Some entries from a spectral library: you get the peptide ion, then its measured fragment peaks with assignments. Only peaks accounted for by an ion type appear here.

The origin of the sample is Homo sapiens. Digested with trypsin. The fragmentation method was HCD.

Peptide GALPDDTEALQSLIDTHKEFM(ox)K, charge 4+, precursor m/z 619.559
101.070, 16 = a2;
102.055, 10 = Imm-E;
110.071, 9 = Imm-H;
120.081, 9 = Imm-F;
129.065, 11 = b2;
129.102, 12 = y1-H2O;
147.112, 7 = y1;
185.091, 9 = int(PD-CO);
201.124, 9 = int(SL);
213.086, 14 = int(PD);
242.149, 30 = b3;
328.113, 24 = int(PDD);
329.180, 7 = int(LQS);
468.733, 11 = y7(2+);
558.204, 17 = int(PDDTE);
582.788, 27 = y9(2+);
629.240, 36 = int(PDDTEA);
639.334, 15 = y10(2+);
650.843, 14 = y11-CH4SO(2+);
673.848, 8 = y11-H2O(2+);
682.846, 71 = y11(2+);
737.869, 17 = y12-H2O(2+);
738.363, 50 = y12-NH3(2+);
745.356, 64 = y19(3+);
745.692, 100 = y19(3+) M+1;
746.872, 32 = y12(2+);
794.399, 9 = y13-H2O(2+);
803.414, 11 = y13(2+);
838.937, 17 = y14(2+);
870.375, 20 = b9;
903.458, 11 = y15(2+);
1011.490, 16 = y17(2+);
1051.484, 27 = y8;
1069.010, 13 = y18(2+);
1069.504, 28 = y18(2+) M+1;
1164.574, 14 = y9
Confidence: 99%

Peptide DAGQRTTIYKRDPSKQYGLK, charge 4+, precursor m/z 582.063
101.071, 7 = Imm-Q;
129.102, 100 = y1-H2O;
130.086, 14 = y1-NH3;
136.076, 21 = Imm-Y;
147.112, 18 = y1;
159.076, 44 = a2;
187.071, 17 = b2;
460.763, 36 = y8(2+);
480.283, 6 = y4;
573.303, 4 = b15(3+);
645.849, 10 = b11(2+);
689.354, 4 = b18(3+);
703.360, 41 = b12(2+);
713.726, 47 = y18(3+);
737.399, 7 = y19(3+);
741.908, 13 = y12(2+);
823.471, 3 = y7;
920.518, 7 = y8
Confidence: 99%

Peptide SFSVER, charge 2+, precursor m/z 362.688
120.082, 23 = Imm-F;
158.093, 1 = y1-NH3;
159.114, 3 = int(SV-CO);
175.121, 15 = y1;
187.109, 1 = int(SV);
207.115, 93 = a2;
235.110, 12 = b2;
287.138, 5 = y2-NH3;
304.131, 1 = b3-H2O;
304.164, 5 = y2;
353.683, 1 = p-H2O(2+);
403.234, 10 = y3;
472.257, 3 = y4-H2O;
490.266, 100 = y4;
619.325, 1 = y5-H2O;
637.337, 4 = y5
Confidence: 99%